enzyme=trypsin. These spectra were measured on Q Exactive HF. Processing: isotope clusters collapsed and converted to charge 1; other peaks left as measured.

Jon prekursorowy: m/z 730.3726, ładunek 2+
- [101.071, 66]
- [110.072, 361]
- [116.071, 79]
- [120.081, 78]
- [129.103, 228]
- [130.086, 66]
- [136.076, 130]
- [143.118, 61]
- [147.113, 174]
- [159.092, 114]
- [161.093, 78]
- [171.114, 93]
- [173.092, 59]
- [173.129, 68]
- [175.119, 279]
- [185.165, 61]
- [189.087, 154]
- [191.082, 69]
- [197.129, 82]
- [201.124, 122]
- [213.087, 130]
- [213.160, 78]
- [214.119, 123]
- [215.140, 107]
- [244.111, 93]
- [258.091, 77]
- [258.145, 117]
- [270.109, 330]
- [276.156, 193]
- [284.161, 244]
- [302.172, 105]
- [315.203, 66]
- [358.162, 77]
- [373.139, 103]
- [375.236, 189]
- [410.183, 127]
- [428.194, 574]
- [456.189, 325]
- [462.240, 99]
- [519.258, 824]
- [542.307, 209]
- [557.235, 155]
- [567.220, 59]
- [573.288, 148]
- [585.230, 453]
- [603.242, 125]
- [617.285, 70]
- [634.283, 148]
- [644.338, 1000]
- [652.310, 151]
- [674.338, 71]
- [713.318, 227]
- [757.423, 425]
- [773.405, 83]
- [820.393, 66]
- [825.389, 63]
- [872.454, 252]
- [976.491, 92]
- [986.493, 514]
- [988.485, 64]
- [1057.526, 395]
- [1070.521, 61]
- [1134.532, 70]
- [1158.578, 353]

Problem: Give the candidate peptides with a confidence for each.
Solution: TSLTANDLPGDLSR
Confidence: 99%

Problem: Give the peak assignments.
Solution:
ion	m/z
y1	175.119
y3	375.236
y6	644.338
y7	757.423
y8	872.454
y9	986.493
y10	1057.526
y11	1158.578
b2	189.087
b3	302.172
b3-H2O	284.161
a2	161.093
int PGD	270.109

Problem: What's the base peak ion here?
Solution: Ion y6 is the peak at m/z 644.338: the last 6 residues (PGDLSR), charge 1+.

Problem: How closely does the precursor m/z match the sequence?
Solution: Calc. m/z 730.3730, error -0.5 ppm.

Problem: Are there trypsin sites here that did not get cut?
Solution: No.